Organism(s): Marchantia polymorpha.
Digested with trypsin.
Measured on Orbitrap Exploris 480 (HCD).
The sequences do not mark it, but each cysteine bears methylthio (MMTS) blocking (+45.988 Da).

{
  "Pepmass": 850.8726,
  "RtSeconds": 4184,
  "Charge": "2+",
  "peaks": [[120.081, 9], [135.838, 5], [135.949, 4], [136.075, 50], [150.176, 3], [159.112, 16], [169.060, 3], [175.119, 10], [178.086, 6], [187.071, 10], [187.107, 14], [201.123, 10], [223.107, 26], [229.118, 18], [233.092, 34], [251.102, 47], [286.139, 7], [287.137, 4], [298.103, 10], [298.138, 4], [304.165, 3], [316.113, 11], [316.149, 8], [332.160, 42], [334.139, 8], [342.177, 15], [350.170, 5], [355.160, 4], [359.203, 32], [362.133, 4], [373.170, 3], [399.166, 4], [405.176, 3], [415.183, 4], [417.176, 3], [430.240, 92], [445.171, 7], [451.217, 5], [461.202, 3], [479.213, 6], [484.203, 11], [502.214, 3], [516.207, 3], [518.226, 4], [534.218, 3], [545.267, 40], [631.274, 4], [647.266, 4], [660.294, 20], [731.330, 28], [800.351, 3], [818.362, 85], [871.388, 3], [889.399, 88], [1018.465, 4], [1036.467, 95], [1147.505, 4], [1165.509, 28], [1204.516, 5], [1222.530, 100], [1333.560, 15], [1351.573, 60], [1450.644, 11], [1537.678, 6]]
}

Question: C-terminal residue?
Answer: The residue is arginine (R).

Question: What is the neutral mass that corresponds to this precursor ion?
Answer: It comes to 1699.731 Da, via (m/z − 1.00728) × 2.

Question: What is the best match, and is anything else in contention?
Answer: YSVEGEFASADDAPSR
Estimated confidence: 0.99

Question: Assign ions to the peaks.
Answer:
  120.08 imm. F
  136.08 imm. Y
  159.11 int SV-CO
  169.06 int EG-H2O
  175.12 y1
  187.07 int EG
  187.11 int SV
  201.12 int VE-CO
  223.11 a2
  229.12 int VE
  233.09 b2-H2O
  251.10 b2
  286.14 int VEG
  298.10 int EGE-H2O
  298.14 int SVE-H2O
  316.11 int EGE
  316.15 int SVE
  332.16 b3-H2O
  334.14 int GEF
  342.18 y3-NH3
  350.17 b3
  359.20 y3
  373.17 int SVEG
  405.18 int GEFA
  415.18 int VEGE
  430.24 y4
  451.22 a4
  461.20 b4-H2O
  479.21 b4
  518.23 b5-H2O
  545.27 y5
  647.27 b6-H2O
  660.29 y6
  731.33 y7
  800.35 y8-H2O
  818.36 y8
  871.39 y9-H2O
  889.40 y9
  1018.47 y10-H2O
  1036.47 y10
  1147.51 y11-H2O
  1165.51 y11
  1204.52 y12-H2O
  1222.53 y12
  1333.56 y13-H2O
  1351.57 y13
  1450.64 y14
  1537.68 y15

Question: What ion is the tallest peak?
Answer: At m/z 1222.530: y12, corresponding to the last 12 residues (GEFASADDAPSR), charge 1+.

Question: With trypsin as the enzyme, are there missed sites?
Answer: Missed sites: 0.

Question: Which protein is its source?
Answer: Uncharacterized protein (Mp_4g15120, A0AAF6BA33), residues 1067 to 1082; it is shared, with other genes numbering 1.

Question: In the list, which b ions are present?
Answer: b2, b3 and b4.